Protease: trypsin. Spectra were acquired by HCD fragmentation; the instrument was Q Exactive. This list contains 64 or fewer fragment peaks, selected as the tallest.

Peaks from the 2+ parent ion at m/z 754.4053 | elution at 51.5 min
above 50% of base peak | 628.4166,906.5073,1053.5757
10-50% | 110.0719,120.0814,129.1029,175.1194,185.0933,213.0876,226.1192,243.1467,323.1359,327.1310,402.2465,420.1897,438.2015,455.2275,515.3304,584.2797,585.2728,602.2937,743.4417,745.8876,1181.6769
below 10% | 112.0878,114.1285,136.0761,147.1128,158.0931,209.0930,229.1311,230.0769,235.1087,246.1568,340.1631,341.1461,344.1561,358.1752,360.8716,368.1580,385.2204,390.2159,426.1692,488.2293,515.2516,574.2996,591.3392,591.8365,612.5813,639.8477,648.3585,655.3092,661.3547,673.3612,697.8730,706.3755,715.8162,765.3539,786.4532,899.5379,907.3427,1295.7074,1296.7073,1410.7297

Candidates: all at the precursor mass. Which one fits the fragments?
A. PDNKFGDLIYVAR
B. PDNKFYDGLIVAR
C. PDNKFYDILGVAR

The answer is C.

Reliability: 99%
Annotated peaks: y8 at 906.5073 | y9 at 1053.5757 | y6 at 628.4166 | b3 at 327.1310 | b2 at 213.0876 | y7 at 743.4417 | y1 at 175.1194 | b4 at 455.2275 | y4 at 402.2465 | y5 at 515.3304 | internal NK at 243.1467 | b5-NH3 at 585.2728 | b5-H2O at 584.2797 | y10 at 1181.6769 | b5 at 602.2937 | parent-NH3^2 at 745.8876 | a2 at 185.0933 | imm(F) at 120.0814 | b4-NH3 at 438.2015 | y2 at 246.1568 | imm(Y) at 136.0761 | y11 M+1 at 1296.7073 | y11^2 at 648.3585 | y11 at 1295.7074 | b6 at 765.3539 | internal DNK at 358.1752 | y12 at 1410.7297 | y10^2 M+1 at 591.8365 | internal NKF at 390.2159 | y11-NH3^2 at 639.8477 | y1-NH3 at 158.0931 | y10^2 at 591.3392 | internal FYD at 426.1692 | y2-NH3 at 229.1311 | b8-H2O^2 at 488.2293 | imm(R-NH3) at 112.0878 | a5 at 574.2996 | y4-NH3 at 385.2204 | internal DN at 230.0769